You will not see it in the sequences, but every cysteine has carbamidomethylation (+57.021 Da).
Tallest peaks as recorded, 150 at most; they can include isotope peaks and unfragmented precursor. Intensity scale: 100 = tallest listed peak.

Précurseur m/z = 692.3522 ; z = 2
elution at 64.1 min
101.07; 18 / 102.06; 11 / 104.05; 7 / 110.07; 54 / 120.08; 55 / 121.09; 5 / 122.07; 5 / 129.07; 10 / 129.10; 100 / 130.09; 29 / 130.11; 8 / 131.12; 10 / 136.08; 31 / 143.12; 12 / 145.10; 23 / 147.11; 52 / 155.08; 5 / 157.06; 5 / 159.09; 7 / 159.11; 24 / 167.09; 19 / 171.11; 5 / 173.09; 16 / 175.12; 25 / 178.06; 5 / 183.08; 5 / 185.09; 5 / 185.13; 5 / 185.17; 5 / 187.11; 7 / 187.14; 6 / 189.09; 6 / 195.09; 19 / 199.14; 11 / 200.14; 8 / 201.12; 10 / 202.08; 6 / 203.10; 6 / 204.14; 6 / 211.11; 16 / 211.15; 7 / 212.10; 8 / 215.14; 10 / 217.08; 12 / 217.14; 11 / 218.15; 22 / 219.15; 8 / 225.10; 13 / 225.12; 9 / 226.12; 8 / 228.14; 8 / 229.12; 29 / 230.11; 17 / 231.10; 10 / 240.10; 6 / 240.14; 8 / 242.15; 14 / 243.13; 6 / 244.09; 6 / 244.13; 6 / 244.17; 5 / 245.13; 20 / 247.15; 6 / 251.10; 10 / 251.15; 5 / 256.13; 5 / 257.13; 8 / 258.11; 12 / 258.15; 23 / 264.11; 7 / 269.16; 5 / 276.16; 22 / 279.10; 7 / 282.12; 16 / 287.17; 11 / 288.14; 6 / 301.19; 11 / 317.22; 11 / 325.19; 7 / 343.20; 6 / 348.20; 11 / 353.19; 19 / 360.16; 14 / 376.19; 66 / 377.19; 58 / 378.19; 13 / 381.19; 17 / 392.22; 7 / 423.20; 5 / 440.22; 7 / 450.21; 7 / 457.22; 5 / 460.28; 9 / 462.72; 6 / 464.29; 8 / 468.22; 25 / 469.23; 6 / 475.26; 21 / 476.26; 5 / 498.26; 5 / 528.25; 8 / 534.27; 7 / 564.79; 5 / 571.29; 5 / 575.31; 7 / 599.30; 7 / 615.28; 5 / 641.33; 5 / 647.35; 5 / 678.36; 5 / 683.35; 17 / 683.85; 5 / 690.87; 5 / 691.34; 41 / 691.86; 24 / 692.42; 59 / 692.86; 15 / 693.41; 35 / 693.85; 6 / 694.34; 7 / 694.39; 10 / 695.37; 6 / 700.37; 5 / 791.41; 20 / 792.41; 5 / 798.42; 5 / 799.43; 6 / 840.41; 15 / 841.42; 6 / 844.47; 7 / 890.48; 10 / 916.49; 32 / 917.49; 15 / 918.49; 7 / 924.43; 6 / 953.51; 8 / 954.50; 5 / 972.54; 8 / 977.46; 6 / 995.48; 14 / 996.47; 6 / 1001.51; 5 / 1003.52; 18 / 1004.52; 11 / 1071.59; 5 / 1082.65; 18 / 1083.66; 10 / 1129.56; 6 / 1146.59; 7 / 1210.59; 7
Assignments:
imm E 102.06
imm M 104.05
imm H 110.07
y1-H2O 129.10
y1-NH3 130.09
y1-H2O 13C 130.11
y1 147.11
a2 159.11
b2 187.11
b3-H2O 226.12
b3 244.13
y2-H2O 258.15
GHS-H2O internal 264.11
y2 276.16
GHS internal 282.12
a4 353.19
LMD internal 360.16
b4 381.19
a5 440.22
b5-H2O 450.21
PLMD internal 457.22
y4 460.28
b9++ 462.72
b5 468.22
b5 13C 469.23
PLMDA internal 528.25
y5 575.31
y11++ 599.30
b7 678.36
parent-H2O++ 683.35
parent-H2O++ 13C 683.85
y8 916.49
y8 13C 917.49
y8 13C2 918.49
b9 924.43
b10-H2O 977.46
b10 995.48
b10 13C 996.47
y9 1003.52
y9 13C 1004.52
Possible peptides:
1. SVGHSPLMDAIEK (0.99)
PTMs: none
Elemental formula: C59H98N16O20S
Theoretical neutral mass: 1382.6864 Da
Intensity explained: 33%
From protein: Ecm29p (ECM29, A0A1D8PKU7)
Position in protein: 1357-1369
Taxon: Candida albicans
Order not shown by the fragments: S1-V2, P6-L7

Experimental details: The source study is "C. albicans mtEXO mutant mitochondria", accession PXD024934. The specimen is from Candida albicans. Experimental condition: material: isolated mitochondria; extract: FASP trypsin digest. Proteolysis: trypsin. How were the spectra acquired? On LTQ Orbitrap Elite, using HCD.